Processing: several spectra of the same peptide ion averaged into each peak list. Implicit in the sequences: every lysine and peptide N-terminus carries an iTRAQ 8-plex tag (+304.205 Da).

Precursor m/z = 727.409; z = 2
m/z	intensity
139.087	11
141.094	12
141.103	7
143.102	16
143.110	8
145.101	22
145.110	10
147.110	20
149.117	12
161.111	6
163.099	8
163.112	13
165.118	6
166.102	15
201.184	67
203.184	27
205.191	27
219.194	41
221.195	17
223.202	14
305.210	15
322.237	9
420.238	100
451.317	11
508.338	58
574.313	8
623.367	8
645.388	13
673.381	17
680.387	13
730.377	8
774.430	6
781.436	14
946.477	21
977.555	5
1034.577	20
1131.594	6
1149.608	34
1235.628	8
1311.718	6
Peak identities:
451.317 y1 +K
508.338 y2 +G
623.367 y3 +N(deam)
680.387 y4 +G
781.436 y5 +T
977.555 y7 +PV
1034.577 y8 +G
420.238 b1 +D
574.313 b3 +GP
673.381 b4 +V
774.430 b5 +T
946.477 b7 +GN(deam)
645.388 a4
305.210 intact tag
Suggested sequence: DGPVTGN(deam)GK
Estimated confidence: very high
Modifications: deamidation on N7 | Theoretical neutral mass: 1452.8034 Da | Matched intensity: 42% | Protein: Pyruvate dehydrogenase E1 component (aceE, P0AFG8) | Organism: Escherichia coli | Residues whose order the peaks leave open: none

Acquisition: Sample: Escherichia coli. Fragmented by HCD.